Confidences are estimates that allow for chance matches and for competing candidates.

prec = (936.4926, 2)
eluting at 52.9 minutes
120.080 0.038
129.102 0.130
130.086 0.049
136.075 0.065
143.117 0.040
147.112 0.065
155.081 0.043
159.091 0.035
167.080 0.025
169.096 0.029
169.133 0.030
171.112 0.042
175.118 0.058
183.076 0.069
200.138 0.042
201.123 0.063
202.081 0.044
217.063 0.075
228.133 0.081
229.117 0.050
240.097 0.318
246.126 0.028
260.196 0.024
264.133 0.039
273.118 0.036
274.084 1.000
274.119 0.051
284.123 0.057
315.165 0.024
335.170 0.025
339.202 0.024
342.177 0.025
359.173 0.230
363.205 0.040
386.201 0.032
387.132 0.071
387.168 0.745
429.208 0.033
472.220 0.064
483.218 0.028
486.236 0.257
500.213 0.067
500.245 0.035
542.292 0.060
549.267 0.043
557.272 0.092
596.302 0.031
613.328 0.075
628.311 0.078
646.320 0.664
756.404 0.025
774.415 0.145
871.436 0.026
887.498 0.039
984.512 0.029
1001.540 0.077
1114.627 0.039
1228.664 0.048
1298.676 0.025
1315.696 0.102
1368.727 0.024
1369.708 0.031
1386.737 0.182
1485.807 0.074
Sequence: [Acetyl]-ACGLVASNLNLKPGECLK, 99%
Mods: acetylation on the N-terminus
Elemental formula: C80H138N22O25S2
Calculated mass: 1870.9645 Da
Mass error: +3.3 ppm
Explained intensity: 81%
Organism: Mus musculus
Neutral mass: 1870.971 Da
Residues whose order the peaks leave open: A1-C2, G14-E15
Matched peaks: {"129.102": "y1-18", "130.086": "y1-17", "143.117": "GL-28 internal", "147.112": "y1", "155.081": "PG internal", "171.112": "GL internal", "200.138": "NL-28 internal", "202.081": "SN internal", "217.063": "b2", "228.133": "NL internal", "260.196": "y2", "273.118": "ASN internal", "274.084": "b3", "274.119": "CGL internal", "284.123": "PGE internal", "315.165": "SNL internal", "342.177": "NLN internal", "359.173": "a4", "363.205": "y3", "386.201": "ASNL internal", "387.132": "PGEC internal", "387.168": "b4", "429.208": "SNLN internal", "486.236": "b5", "500.213": "PGECL internal", "549.267": "y5", "557.272": "b6", "628.311": "y6-18", "646.320": "y6", "756.404": "y7-18", "774.415": "y7", "871.436": "b9", "887.498": "y8", "984.512": "y9-17", "1001.540": "y9", "1114.627": "y10", "1228.664": "y11", "1298.676": "y12-17", "1315.696": "y12", "1368.727": "y13-18", "1369.708": "y13-17", "1386.737": "y13", "1485.807": "y14"}

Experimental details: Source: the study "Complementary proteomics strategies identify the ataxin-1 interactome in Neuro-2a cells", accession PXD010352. Species sampled: Mus musculus. Experimental condition: strain: Neuro-2a; material: cell lysate pulldown; genotype: GFP-ataxin-1[85Q] expression; treatment: arsenite; dose: 300 uM; time: 1 h arsenite after 24 h transfection; extract: GFP-trap pulldown. The digest was prepared with trypsin. Instrument: Q Exactive.